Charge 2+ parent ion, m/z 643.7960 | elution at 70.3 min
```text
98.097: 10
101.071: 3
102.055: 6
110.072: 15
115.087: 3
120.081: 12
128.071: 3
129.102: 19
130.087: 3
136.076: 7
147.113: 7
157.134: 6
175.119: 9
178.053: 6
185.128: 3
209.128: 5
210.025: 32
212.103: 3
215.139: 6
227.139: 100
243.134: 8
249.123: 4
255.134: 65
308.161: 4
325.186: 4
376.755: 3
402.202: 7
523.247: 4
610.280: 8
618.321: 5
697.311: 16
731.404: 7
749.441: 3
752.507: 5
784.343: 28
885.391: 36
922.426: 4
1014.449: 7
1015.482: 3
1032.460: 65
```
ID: [+26.0157]-EVFTSSSSSSSR (0.85)
Precursor error: -0.9 ppm | Cleavages seen: 7 of 11 | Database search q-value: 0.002 | Protein match: Keratin, type I cytoskeletal 16 (KRT16, P08779) | Residues: 442-453 | Organism: Homo sapiens | Precursor neutral mass: 1285.577 Da | Order not fixed by the main ion series: E1-V2
Peak labels:
y1: 175.119
y5: 523.247
y6: 610.280
y7: 697.311
y8: 784.343
y9: 885.391
y10: 1032.460
b2: 255.134
b3: 402.202
y10-H2O: 1014.449
a1: 128.071
a2: 227.139
internal-FT: 249.123
immonium E: 102.055
immonium F: 120.081

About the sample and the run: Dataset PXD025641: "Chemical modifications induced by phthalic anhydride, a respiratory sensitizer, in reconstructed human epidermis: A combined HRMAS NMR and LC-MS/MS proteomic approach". Taxon: Homo sapiens. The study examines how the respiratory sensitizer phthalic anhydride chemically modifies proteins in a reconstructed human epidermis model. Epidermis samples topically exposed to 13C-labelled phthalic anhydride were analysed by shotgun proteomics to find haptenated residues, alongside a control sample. The sample was digested using trypsin. Instrument used: Q Exactive HF.